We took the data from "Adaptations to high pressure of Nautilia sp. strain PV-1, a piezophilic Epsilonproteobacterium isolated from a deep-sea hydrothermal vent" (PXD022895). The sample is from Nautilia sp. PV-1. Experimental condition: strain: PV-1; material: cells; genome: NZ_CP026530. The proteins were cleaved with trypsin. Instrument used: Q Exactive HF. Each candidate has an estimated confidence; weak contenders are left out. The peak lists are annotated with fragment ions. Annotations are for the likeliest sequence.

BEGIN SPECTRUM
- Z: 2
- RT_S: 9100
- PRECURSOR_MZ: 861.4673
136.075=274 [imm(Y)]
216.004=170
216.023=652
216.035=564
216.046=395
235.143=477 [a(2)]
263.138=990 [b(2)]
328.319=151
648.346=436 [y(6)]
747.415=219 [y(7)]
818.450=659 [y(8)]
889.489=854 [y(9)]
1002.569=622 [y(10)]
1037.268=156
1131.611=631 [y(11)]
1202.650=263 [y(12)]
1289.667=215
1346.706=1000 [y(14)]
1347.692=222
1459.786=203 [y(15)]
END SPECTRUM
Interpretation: VYLGSAELAAVTAMLGR (confidence 99%)
PTMs: none
Formula: C76H128N20O23S
Calculated monoisotopic mass: 1720.9182 Da
Mass error: +1.1 ppm
Intensity explained: 72%
Backbone bonds with an ion: 9 of 16
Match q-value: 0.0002
Order not shown by the fragments: V1-Y2, G4-S5, T12-R17